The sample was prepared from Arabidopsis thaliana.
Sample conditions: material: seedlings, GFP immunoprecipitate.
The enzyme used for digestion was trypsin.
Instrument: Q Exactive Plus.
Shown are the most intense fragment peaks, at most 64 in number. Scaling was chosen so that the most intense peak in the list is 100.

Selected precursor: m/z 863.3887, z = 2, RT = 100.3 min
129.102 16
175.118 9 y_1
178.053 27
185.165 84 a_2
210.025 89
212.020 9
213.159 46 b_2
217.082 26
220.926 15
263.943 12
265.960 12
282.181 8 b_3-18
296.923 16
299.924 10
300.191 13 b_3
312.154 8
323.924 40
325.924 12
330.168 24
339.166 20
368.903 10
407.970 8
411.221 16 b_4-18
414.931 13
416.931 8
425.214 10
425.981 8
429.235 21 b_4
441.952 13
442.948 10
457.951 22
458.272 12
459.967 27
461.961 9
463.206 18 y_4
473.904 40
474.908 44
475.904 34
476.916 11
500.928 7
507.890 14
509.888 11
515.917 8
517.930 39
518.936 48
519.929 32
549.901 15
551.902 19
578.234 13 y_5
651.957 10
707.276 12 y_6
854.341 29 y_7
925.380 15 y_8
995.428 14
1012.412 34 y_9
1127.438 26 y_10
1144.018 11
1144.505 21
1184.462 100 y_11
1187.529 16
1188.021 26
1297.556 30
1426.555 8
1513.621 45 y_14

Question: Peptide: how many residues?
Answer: 16 residues.

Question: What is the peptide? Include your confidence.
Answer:
1. VISELGDSAFEDQCGR (prob. 99%)

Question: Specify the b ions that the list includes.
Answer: b2, b3 and b4.

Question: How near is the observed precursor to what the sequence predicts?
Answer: Calculation gives m/z 863.3911, hence an error of -2.7 ppm.